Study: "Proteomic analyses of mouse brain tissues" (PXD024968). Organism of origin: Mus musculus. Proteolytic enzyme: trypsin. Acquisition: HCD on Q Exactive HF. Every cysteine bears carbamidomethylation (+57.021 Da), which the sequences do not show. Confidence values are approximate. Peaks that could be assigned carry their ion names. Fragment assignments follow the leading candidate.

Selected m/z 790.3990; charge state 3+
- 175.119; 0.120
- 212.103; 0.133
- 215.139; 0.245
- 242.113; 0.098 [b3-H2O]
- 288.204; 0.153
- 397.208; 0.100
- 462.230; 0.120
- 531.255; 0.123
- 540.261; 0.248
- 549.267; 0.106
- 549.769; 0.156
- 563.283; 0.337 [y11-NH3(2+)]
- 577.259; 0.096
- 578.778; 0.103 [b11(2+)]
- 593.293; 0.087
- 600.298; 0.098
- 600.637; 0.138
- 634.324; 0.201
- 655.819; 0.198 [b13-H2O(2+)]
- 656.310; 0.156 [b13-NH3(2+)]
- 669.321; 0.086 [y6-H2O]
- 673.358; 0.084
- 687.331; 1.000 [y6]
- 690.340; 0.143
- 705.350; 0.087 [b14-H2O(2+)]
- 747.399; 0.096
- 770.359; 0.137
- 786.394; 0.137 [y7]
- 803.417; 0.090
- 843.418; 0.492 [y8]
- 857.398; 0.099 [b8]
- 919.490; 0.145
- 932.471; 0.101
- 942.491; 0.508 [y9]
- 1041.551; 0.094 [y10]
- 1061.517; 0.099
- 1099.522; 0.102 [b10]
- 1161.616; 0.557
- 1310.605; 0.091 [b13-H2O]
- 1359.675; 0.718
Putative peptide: ASTPKEQDLEGATVVGVPGEEQK, high
Formula: C100H165N27O39; Calculated mass: 2368.1758 Da; Precursor error: -0.3 ppm; Intensity explained: 46%; Backbone bonds with an ion: 8 of 22; From protein: Microtubule-associated protein tau (Mapt, P10637); Protein positions: 287-309; Protein's organism: Mus musculus; Neutral mass: 2368.175 Da